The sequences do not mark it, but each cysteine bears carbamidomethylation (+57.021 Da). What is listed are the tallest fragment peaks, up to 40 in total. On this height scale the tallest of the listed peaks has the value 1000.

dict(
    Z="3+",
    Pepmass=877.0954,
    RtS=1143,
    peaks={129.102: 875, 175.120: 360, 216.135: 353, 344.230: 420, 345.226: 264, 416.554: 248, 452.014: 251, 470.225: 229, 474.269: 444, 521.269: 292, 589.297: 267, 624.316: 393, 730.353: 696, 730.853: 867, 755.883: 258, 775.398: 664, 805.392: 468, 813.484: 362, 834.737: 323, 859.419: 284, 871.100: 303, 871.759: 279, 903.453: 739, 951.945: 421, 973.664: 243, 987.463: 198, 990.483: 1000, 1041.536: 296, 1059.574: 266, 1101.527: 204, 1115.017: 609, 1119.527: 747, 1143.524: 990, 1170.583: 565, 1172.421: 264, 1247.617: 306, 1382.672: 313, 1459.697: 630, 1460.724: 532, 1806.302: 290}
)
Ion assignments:
ion	m/z
y(10)	990.483
y(23)(2+)	1143.524
y(14)(2+) iso1	730.853
y(11)	1119.527
y(9)	903.453
y(14)(2+)	730.353
y(7)	775.398
y(14)	1459.697
y(22)(2+)	1115.017
b(12)	1170.583
y(24)(3+)	805.392
y(4)	474.269
y(18)(2+)	951.945
b(3)	344.230
y(12)(2+)	624.316
y(1)	175.120
b(2)	216.135
b(14)	1382.672
y(12)	1247.617
precursor-H2O(3+)	871.100
b(11)	1041.536
b(11)(2+)	521.269
y(5)	589.297
y(3)	345.226
b(15)(2+)	755.883
int. EPDK	470.225
y(11)-H2O	1101.527
y(19)(2+)	987.463
Proposed peptide: KSKGPSAAGEQEPDKESGASVDEVAR
Confidence in the match: firm
Alternatives: none
Calculated mass: 2628.2627 Da | Mass error: +0.6 ppm | Share of listed intensity explained: 76% | Backbone bonds with an ion: 16 of 25 | From protein: Methionine aminopeptidase 2 (METAP2, P50579) | Position in protein: 44-69 | Neutral mass: 2628.264 Da | Order taken from the database: K1-S2, P5-A7, G9-Q11, P13-D14, G18-A19, S20-V21, V24-A25

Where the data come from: Sample organism: Homo sapiens. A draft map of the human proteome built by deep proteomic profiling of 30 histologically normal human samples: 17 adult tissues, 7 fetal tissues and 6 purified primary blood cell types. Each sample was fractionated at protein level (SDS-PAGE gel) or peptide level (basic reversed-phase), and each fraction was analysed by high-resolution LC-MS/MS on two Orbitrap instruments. Experimental condition: clinical group: histologically normal; time: fetal; material: ovary; extract: basic reversed-phase peptide fractionation; method: basic reversed-phase fractionation, LTQ Orbitrap Elite; fraction: 05. The protein sample was treated with trypsin for digestion. Fragmentation technique: HCD.